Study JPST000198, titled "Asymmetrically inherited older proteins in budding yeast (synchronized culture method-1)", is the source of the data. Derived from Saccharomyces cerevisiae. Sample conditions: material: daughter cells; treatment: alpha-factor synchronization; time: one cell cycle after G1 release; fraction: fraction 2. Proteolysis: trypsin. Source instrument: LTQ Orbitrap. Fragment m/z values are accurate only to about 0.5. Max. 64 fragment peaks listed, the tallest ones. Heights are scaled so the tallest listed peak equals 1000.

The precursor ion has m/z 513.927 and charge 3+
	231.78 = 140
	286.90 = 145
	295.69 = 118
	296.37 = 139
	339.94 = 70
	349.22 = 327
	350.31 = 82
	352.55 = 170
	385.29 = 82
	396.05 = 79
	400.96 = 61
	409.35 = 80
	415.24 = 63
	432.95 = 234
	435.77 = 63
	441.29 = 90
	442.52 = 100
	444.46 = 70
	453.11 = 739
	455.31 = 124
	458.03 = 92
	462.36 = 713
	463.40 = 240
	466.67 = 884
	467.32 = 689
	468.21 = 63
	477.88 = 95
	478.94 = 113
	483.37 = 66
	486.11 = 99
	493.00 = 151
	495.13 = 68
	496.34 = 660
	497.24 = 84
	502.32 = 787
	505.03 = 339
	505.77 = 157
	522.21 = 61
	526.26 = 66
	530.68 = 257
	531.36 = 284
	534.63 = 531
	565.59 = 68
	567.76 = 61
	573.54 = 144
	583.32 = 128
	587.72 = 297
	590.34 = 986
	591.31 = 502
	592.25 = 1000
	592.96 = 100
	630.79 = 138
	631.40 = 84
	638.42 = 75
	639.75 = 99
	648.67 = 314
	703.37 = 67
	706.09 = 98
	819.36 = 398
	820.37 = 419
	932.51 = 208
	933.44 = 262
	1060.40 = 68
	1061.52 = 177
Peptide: EDLDNHLIQISDK (firm, 99%)
Elemental formula: C65H106N18O25
Share of listed intensity explained: 39%
Source protein: Protein GCN20 (GCN20, P43535)
Protein's organism: Saccharomyces cerevisiae
Order not shown by the fragments: N5-L7, S11-K13
Peak assignments: {"349.22": "y3 +SDK", "462.36": "y4 +I", "231.78": "y4^2+", "590.34": "y5 +Q", "295.69": "y5^2+", "703.37": "y6 +I", "352.55": "y6^2+", "534.63": "y9^2+ +NHL", "592.25": "y10^2+ +D", "648.67": "y11^2+ +L", "432.95": "y11^3+", "706.09": "y12^2+ +D", "444.46": "y4-18", "455.31": "b4-18", "932.51": "b8-18", "350.31": "y3 13C", "463.40": "y4 13C", "591.31": "y5 13C"}